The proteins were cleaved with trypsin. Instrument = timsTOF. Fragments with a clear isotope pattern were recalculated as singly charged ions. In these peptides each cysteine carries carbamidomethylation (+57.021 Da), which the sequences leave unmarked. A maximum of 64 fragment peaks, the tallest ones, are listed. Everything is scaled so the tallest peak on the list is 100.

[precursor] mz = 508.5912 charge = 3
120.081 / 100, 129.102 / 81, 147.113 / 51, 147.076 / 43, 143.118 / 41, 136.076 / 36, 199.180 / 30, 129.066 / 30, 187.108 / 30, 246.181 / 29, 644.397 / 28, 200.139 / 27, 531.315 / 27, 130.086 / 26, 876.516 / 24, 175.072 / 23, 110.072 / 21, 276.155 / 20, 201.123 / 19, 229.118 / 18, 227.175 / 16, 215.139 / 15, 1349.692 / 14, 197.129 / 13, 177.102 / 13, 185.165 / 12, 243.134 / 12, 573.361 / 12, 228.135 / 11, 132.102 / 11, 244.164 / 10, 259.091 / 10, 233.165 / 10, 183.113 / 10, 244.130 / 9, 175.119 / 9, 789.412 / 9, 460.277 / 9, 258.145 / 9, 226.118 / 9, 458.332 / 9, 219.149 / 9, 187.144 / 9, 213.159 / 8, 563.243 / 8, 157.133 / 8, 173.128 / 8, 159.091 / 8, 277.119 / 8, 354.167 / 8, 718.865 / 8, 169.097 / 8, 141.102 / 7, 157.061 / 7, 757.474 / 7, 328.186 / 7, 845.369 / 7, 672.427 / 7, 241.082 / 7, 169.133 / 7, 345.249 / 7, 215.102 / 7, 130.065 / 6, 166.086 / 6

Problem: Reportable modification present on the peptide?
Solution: Modifications to report: none.

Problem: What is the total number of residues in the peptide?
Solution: 14 residues.

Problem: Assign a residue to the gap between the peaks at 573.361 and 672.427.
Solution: Between the peaks lies a gap of 99.066, matching valine (V), for which the residue mass is 99.068.

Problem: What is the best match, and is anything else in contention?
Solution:
  SSDDDKGFVDLVVK	high

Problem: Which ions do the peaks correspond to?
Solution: 120.081 (Imm-F) | 129.102 (y1-H2O) | 130.086 (y1-NH3) | 147.076 (a2) | 147.113 (y1) | 157.061 (b2-H2O) | 173.128 (y3²⁺) | 175.072 (b2) | 246.181 (y2) | 328.186 (int VDL) | 345.249 (y3) | 458.332 (y4) | 573.361 (y5) | 672.427 (y6) | 718.865 (y13²⁺) | 876.516 (y8) | 1349.692 (y12)

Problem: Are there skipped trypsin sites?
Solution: It contains 1, located after K6.

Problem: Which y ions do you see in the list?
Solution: y1, y2, y3, y4, y5, y6, y8, y12 and y13.

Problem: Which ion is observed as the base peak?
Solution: The peak at m/z 120.081 belongs to Imm-F, i.e. the immonium ion of phenylalanine.

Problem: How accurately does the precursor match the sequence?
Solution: The m/z calculates to 508.5911, so the error is +0.2 ppm.